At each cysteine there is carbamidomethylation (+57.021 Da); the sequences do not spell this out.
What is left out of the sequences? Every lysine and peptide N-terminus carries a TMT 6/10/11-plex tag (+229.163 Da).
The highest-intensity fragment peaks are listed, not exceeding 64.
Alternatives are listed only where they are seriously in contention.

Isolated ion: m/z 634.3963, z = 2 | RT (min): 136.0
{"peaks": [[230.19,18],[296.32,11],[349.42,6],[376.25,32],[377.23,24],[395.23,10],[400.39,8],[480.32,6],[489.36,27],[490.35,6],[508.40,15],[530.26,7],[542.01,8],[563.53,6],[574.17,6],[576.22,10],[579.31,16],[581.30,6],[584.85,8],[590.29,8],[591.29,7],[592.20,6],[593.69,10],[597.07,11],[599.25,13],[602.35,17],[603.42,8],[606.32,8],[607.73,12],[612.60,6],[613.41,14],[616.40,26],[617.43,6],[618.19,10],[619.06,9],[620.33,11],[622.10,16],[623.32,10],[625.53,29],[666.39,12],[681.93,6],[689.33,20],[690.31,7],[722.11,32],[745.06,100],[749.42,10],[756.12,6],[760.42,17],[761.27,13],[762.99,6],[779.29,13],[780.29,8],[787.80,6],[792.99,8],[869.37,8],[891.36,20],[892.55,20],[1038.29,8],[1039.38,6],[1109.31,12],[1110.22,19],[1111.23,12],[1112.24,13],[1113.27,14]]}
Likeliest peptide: FMASILK, 0.99
Modified residues: only the fixed ones | Formula: C54[13C]8H104N10[15N]2O13S | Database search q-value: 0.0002 | Precursor neutral mass: 1266.778 Da | Order taken from the database: none
Fragment assignments: 349.42 is a1, 376.25 is y1, 480.32 is a2, 489.36 is y2, 508.40 is b2, 579.31 is b3, 602.35 is y3, 603.42 is y3 isotope, 625.53 is p-H2O++, 666.39 is b4, 689.33 is y4, 690.31 is y4 isotope, 760.42 is y5, 779.29 is b5, 780.29 is b5 isotope, 891.36 is y6

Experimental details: The sample was prepared from Homo sapiens. Proteins were cut into peptides with trypsin. How were the spectra acquired? On Orbitrap Fusion, using CID. Fragment tolerance: 0.5 m/z.